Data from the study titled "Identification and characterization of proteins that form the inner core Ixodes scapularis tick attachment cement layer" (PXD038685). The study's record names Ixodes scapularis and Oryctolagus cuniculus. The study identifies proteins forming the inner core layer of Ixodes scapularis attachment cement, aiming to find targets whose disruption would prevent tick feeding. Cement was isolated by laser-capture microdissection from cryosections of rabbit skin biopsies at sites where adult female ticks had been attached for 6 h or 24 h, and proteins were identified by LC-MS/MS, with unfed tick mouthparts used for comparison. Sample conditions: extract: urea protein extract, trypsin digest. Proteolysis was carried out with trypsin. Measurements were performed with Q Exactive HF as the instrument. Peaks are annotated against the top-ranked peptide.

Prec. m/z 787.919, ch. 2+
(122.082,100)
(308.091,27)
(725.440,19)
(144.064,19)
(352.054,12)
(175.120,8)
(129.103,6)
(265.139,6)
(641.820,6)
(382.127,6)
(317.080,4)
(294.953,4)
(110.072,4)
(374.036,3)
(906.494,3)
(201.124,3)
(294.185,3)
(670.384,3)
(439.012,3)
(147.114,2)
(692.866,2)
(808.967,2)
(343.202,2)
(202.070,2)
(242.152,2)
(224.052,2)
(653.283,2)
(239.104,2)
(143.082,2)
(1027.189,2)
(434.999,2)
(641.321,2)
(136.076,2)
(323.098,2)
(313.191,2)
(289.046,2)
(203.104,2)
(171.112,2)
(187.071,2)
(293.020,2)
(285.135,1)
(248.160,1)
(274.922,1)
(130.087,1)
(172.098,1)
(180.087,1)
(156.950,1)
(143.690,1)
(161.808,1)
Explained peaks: 147.114 -> y(1) +K, 294.185 -> y(2) +F, 143.082 -> b(1) +(carb)-V, 242.152 -> b(2) +V, 313.191 -> b(3) +A, 906.494 -> b(8), 641.321 -> b(11)^2 +HTH, 129.103 -> y(1)-H2O, 130.087 -> y(1)-NH3, 110.072 -> immonium H
Peptide: (carb)-VVAQPRPDHTHFK (0.40)
Precursor neutral mass: 1573.823 Da